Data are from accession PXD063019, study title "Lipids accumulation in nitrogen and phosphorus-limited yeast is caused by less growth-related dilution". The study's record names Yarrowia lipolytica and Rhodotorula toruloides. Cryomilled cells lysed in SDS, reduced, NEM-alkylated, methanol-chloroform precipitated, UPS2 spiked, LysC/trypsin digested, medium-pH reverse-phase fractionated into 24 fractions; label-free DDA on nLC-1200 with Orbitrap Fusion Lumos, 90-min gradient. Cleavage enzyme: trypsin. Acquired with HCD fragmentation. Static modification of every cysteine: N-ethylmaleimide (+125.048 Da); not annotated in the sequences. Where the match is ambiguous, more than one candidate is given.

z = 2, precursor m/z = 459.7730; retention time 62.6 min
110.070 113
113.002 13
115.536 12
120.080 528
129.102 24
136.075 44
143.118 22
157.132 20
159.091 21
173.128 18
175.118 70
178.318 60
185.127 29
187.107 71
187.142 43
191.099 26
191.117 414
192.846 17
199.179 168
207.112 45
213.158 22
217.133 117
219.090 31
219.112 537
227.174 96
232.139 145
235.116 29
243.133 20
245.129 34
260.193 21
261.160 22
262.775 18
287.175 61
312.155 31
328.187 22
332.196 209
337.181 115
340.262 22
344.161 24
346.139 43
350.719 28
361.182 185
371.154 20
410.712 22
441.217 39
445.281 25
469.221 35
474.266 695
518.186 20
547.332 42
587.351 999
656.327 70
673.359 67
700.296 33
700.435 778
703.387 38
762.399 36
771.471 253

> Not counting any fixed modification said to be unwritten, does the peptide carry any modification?
Negative.

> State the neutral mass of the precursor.
The value is 917.531 Da, the product of (m/z − 1.00728) and 2.

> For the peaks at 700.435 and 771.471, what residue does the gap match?
A gap of 71.036 fits alanine (A), residue mass 71.037.

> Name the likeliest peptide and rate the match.
FAILIEGR, confident

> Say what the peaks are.
imm. F 120.080, int(AI-CO) 157.132, y1 175.118, int(AI) 185.127, a2 191.117, int(IL-CO) 199.179, b2 219.112, int(IL) 227.174, y2 232.139, int(IE) 243.133, b3 332.196, int(ILI) 340.262, y6 2+ 350.719, y3 361.182, b4 445.281, y4 474.266, y5 587.351, y6 700.435, y7 771.471